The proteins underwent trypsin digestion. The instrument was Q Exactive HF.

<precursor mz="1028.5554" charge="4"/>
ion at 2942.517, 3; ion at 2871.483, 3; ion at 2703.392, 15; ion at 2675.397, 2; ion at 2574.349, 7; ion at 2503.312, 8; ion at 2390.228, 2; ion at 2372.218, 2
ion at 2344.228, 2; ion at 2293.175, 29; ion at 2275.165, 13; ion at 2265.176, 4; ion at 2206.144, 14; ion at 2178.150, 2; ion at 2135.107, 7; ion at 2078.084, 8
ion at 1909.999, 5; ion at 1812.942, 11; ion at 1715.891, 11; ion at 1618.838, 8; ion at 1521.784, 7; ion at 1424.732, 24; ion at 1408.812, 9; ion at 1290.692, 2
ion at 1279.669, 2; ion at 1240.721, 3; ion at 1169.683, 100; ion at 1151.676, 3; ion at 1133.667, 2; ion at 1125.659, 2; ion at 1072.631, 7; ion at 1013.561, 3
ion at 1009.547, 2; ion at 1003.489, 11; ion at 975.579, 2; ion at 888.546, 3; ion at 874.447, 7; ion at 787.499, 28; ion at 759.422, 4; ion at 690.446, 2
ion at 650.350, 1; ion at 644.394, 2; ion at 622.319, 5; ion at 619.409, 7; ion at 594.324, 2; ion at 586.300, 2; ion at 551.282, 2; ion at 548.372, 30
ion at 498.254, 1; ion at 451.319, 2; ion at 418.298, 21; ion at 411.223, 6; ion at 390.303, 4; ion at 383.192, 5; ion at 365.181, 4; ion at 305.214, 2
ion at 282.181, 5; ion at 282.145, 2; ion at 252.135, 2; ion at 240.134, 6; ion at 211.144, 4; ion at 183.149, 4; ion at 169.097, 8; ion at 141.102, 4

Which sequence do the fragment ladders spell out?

Taking the precursor at m/z 1028.5554 with its charge of 4+, we get a neutral mass of 4110.192 Da.

y series, read from the C-terminus, starting from water plus a proton (19.018):
y1 451.319: +432.301 = K(+304.21)
y2 548.372: +97.053 = P
y3 619.409: +71.037 = A
y4 690.446: +71.037 = A
y5 787.499: +97.053 = P
y6 888.546: +101.047 = T
y7 975.579: +87.033 = S
y8 1072.631: +97.052 = P
y9 1169.683: +97.052 = P
y10 1240.721: +71.038 = A
y12 1408.812: +168.091 = maybe A + P; order not shown
Last y ion to MH+: 2702.39 = a gap (residues unknown)

b series read N-terminus first; origin at a proton (1.007):
b1 418.298: +417.291 = L/I with the terminal +304.21
b3 644.394: +226.096 = maybe E + P; order not shown
b4 759.422: +115.028 = D
b5 874.447: +115.025 = D
b6 1003.489: +129.042 = E
b ion 1424.732: +421.243 = a gap (residues unknown)
b ion 1521.784: +97.052 = P
b ion 1618.838: +97.054 = P
b ion 1715.891: +97.053 = P
b ion 1812.942: +97.051 = P
b ion 1909.999: +97.057 = P
b ion 2078.084: +168.085 = maybe A + P; order not shown
b ion 2135.107: +57.023 = G
b ion 2206.144: +71.037 = A
b ion 2293.175: +87.031 = S
b ion 2390.228: +97.053 = P
b ion 2503.312: +113.084 = L/I
b ion 2574.349: +71.037 = A
b ion 2703.392: +129.043 = E
b ion 2871.483: +168.091 = maybe A + P; order not shown
b ion 2942.517: +71.034 = A

Partial sequence: [TMTpro]-L[226.096 Da]DDE[421.243 Da]PPPPP[168.085 Da]GASPLAE[168.091 Da]APPSTPAAPK[TMTpro]. I and L are not distinguished.

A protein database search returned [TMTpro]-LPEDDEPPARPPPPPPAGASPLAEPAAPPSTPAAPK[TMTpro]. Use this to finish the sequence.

226.096 = PE (calculated 226.095)
421.243 = PPAR (calculated 421.244)
168.085 = PA (calculated 168.090)
168.091 = PA (calculated 168.090)
Peptide mass: 4110.192 Da (calculated).

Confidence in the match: confident
Peak labels: y1 = 451.319; y2 = 548.372; y3 = 619.409; y4 = 690.446; y5 = 787.499; y6 = 888.546; y7 = 975.579; y8 = 1072.631; y9 = 1169.683; y10 = 1240.721; y12 = 1408.812; b1 = 418.298; b3 = 644.394; b4 = 759.422; b5 = 874.447; b6 = 1003.489; b10 = 1424.732; b11 = 1521.784; b12 = 1618.838; b13 = 1715.891; b14 = 1812.942; b15 = 1909.999; b17 = 2078.084; b18 = 2135.107; b19 = 2206.144; b20 = 2293.175; b21 = 2390.228; b22 = 2503.312; b23 = 2574.349; b24 = 2703.392; b26 = 2871.483; b27 = 2942.517; y9-H2O = 1151.676; b20-H2O = 2275.165; b21-H2O = 2372.218; a1 = 390.303; a19 = 2178.150; a20 = 2265.176; a24 = 2675.397; int PA-CO = 141.102; int PA = 169.097; int PL-CO = 183.149; int PL = 211.144; int PAA = 240.134; int PPS = 282.145; int PLA = 282.181; int PPST = 383.192; int PLAE = 411.223; int PPSTPA = 551.282; whole tag = 305.214